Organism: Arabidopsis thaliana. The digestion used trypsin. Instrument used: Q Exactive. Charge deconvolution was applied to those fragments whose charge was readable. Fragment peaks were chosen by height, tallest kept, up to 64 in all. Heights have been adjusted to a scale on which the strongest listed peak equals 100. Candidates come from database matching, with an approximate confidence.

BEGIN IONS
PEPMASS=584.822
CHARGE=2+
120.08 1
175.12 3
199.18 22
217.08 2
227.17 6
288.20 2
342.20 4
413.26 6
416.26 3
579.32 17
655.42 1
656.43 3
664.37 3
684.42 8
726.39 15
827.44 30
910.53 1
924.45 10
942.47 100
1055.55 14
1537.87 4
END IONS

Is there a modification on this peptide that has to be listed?
No, there is none to report.

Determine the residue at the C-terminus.
R, arginine.

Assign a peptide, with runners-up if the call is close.
* LLDTFYQIR (99%)

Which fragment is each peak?
* 942.47 = y7
* 827.44 = y6
* 199.18 = a2
* 579.32 = y4
* 726.39 = y5
* 1055.55 = y8
* 924.45 = y7-18
* 227.17 = b2
* 342.20 = b3
* 175.12 = y1
* 416.26 = y3
* 217.08 = DT internal
* 288.20 = y2
* 120.08 = imm. F